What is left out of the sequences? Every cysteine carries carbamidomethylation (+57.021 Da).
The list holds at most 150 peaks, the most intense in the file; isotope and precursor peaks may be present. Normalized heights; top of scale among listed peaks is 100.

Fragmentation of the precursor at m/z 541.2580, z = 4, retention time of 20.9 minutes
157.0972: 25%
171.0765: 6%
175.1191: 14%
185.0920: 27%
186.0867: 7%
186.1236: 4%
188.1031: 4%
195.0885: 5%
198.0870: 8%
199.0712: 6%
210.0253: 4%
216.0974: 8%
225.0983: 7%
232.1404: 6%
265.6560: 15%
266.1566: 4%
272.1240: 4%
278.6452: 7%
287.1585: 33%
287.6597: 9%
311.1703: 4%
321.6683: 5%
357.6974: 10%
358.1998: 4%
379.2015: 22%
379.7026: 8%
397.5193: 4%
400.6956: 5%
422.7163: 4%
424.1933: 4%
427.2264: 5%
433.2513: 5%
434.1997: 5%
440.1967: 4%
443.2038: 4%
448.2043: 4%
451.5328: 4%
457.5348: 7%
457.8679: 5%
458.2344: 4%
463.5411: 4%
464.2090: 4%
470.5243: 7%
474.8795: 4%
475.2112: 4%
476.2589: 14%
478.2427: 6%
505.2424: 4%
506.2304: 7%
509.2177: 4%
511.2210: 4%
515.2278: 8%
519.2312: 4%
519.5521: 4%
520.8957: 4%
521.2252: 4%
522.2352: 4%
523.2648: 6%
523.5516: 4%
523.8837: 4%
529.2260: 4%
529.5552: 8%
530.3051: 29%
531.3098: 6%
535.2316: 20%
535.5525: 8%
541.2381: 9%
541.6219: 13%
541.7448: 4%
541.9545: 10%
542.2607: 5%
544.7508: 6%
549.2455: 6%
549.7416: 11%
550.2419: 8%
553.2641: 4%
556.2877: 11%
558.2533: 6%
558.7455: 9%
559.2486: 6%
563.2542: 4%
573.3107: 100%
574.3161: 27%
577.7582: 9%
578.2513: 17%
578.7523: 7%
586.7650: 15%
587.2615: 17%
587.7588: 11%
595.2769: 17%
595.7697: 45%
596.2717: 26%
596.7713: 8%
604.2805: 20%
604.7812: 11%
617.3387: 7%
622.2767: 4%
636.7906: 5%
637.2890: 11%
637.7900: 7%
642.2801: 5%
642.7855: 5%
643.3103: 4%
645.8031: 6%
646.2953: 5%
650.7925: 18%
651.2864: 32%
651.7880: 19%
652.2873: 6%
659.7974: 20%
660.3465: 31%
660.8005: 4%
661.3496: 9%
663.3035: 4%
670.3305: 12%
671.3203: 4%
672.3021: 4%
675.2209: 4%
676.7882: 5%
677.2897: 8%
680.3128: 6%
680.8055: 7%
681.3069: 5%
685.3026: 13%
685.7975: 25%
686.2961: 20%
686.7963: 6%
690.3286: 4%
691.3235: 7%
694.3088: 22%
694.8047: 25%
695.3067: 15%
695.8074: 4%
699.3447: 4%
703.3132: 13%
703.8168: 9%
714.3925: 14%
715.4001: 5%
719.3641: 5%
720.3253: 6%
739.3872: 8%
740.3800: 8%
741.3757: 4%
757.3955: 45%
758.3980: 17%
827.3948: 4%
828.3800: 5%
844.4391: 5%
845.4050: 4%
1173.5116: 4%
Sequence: QSLGHGQHGSGSGQSPSPSR[+0.9840]GR (prob. 0.90)
Elemental formula: C85H136N34O33 | Cleavages seen: 11 of 21 | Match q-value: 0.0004 | Protein: Hornerin (HRNR, Q86YZ3) | Organism: Homo sapiens
Matched peaks: 157.0972 int SP-CO | 175.1191 y1 | 185.0920 int SP | 186.0867 int GQ | 188.1031 a2 | 195.0885 int GH | 198.0870 b2-H2O | 199.0712 b2-NH3 | 216.0974 b2 | 232.1404 y2 | 272.1240 int SPS | 278.6452 y5-NH3++ | 287.1585 y5++ | 287.6597 y5++ 13C | 311.1703 b3-H2O | 321.6683 y6-H2O++ | 379.2015 y7++ | 379.7026 y7++ 13C | 397.5193 b13+++ | 422.7163 y8++ | 440.1967 b14+++ | 443.2038 b9-NH3++ | 476.2589 y4 | 506.2304 b5-NH3 | 515.2278 b11-NH3++ | 523.2648 b5 | 556.2877 y5-NH3 | 558.2533 b12-H2O++ | 558.7455 b12-NH3++ | 559.2486 b12-NH3++ 13C | 563.2542 b6-NH3 | 573.3107 y5 | 574.3161 y5 13C | 586.7650 b13-H2O++ | 587.2615 b13-NH3++ | 587.7588 b13-NH3++ 13C | 595.7697 b13++ | 596.2717 b13++ 13C | 596.7713 b13++ 13C2 | 643.3103 y6-NH3 | 650.7925 b14-H2O++ | 651.2864 b14-NH3++ | 651.7880 b14-NH3++ 13C | 652.2873 b14-NH3++ 13C2 | 659.7974 b14++ | 660.3465 y6 | 661.3496 y6 13C | 663.3035 b21+++ | 690.3286 b7-H2O | 691.3235 b7-NH3 | 694.3088 b15-H2O++ | 694.8047 b15-NH3++ | 695.3067 b15-NH3++ 13C | 695.8074 b15-NH3++ 13C2 | 703.3132 b15++ | 703.8168 b15++ 13C | 739.3872 y7-H2O | 757.3955 y7 | 758.3980 y7 13C | 827.3948 b8-H2O | 828.3800 b8-NH3 | 845.4050 b8 | 1173.5116 b13-NH3

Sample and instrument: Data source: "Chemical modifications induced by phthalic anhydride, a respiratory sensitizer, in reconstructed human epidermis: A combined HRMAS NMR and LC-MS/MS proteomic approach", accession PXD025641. organism=Homo sapiens. Recorded for this sample: material: reconstructed human epidermis. The digest was prepared with trypsin. The mass spectrometer was Q Exactive HF.